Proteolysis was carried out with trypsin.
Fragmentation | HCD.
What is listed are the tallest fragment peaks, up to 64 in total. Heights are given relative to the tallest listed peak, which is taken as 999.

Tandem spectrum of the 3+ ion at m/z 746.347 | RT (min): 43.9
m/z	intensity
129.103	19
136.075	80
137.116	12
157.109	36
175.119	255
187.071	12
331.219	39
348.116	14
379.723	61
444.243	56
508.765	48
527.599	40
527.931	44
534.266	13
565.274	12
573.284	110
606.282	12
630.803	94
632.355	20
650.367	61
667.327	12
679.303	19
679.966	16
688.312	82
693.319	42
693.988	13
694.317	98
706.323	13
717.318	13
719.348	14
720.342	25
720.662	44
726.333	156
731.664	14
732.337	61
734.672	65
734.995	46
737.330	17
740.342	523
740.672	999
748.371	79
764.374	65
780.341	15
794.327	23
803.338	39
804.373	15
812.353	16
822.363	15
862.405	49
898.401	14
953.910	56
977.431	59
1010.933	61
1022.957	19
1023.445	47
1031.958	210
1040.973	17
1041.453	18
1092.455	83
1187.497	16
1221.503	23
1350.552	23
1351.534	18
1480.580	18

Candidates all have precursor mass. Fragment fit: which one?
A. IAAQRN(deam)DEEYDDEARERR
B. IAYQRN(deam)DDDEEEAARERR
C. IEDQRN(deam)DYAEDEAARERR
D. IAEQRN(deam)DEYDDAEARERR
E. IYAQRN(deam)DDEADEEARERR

Answer B: IAYQRN(deam)DDDEEEAARERR. Ion matches (b and y): 4 for A, 17 for B, 7 for C, 7 for D and 10 for E.

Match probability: 98%
Ions assigned: 175.119 y1; 331.219 y2; 379.723 y6++; 444.243 y7++; 508.765 y8++; 573.284 y9++; 630.803 y10++; 688.312 y11++; 803.338 y13++; 632.355 b5; 862.405 b7; 977.431 b8; 1092.455 b9; 1221.503 b10; 1350.552 b11; 953.910 b16++; 1031.958 b17++; 157.109 y1-H2O; 679.303 y11-H2O++; 794.327 y13-H2O++; 1022.957 b17-H2O++; 1023.445 b17-NH3++; 740.342 p-H2O+++; 740.672 p-NH3+++; 136.075 Y immonium